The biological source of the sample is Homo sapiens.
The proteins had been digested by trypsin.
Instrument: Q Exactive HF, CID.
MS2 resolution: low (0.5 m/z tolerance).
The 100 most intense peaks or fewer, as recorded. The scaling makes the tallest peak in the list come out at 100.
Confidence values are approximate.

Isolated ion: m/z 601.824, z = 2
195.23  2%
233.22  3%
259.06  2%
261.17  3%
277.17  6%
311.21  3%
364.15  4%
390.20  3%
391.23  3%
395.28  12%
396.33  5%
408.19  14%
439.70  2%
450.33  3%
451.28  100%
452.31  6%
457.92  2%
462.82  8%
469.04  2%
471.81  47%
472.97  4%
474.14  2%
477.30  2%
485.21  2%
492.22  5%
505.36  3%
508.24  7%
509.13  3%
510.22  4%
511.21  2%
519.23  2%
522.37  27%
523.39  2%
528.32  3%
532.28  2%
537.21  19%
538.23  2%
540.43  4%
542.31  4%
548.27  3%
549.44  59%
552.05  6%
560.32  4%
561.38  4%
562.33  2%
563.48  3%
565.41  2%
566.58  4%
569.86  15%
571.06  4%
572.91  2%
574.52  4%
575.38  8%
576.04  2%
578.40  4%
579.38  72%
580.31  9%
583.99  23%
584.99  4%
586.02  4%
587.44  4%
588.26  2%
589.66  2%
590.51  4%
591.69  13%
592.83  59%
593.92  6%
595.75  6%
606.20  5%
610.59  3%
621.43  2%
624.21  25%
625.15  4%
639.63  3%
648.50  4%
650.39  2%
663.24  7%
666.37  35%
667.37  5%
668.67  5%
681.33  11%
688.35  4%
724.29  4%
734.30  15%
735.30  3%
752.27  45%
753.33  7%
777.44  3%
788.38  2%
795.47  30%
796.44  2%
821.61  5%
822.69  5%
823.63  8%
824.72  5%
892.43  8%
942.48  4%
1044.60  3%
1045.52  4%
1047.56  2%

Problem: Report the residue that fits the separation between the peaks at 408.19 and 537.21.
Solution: Delta = 129.02; match: glutamate (E) (residue mass 129.04).

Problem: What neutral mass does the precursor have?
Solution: Multiplying (m/z − 1.00728) by 2 gives a neutral mass of 1201.633 Da.

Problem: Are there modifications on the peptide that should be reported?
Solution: Yes, modified as follows: oxidation on M3 and a TMTpro tag on K8.

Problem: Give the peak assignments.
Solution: y1 at 451.28 | y2 at 522.37 | y3 at 579.38 | y4 at 666.37 | y5 at 795.47 | y6 at 942.48 | y6++ at 471.81 | b2 at 261.17 | b3 at 408.19 | b4 at 537.21 | b5 at 624.21 | b6 at 681.33 | b7 at 752.27 | y2-NH3 at 505.36 | y5-H2O at 777.44 | y6-H2O++ at 462.82 | b3-H2O at 390.20 | b5-H2O at 606.20 | b6-H2O at 663.24 | b7-H2O at 734.30 | a2 at 233.22 | parent-H2O++ at 592.83 | y1 isotope at 452.31 | y2 isotope at 523.39 | b4 isotope at 538.23 | y3 isotope at 580.31 | b5 isotope at 625.15 | y4 isotope at 667.37 | b7-H2O isotope at 735.30 | b7 isotope at 753.33 | y5 isotope at 796.44

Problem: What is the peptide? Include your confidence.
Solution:
1. FIM[Oxidation]ESGAK[TMTpro] | 0.99